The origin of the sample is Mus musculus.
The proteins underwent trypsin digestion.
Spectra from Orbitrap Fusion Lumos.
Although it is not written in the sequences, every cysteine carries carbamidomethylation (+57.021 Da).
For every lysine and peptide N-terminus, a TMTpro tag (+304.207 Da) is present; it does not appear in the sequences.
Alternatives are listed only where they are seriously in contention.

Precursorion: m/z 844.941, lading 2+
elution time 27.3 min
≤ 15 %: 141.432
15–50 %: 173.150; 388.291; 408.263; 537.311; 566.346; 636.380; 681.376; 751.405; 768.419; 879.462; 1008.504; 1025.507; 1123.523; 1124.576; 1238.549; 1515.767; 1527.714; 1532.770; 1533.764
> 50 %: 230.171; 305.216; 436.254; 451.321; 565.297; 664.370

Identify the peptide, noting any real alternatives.
MEVSQEDDK
Confidence: firm, 99%
Could also be: none

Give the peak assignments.
cleaved tag (305.216), a1 (408.263), b1 (436.254), y1 (451.321), a2 (537.311), b2 (565.297), y2 (566.346), a3 (636.380), b3 (664.370), y3 (681.376), b4 (751.405), b5 (879.462), b6 (1008.504), y6 (1025.507), b7 (1123.523), y7 (1124.576), b8 (1238.549)

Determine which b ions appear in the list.
b1, b2, b3, b4, b5, b6, b7 and b8.

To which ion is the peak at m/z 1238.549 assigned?
For m/z 1238.549, the assignment is b8: the first 8 residues (MEVSQEDD), charge 1+.

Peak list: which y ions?
y1, y2, y3, y6 and y7.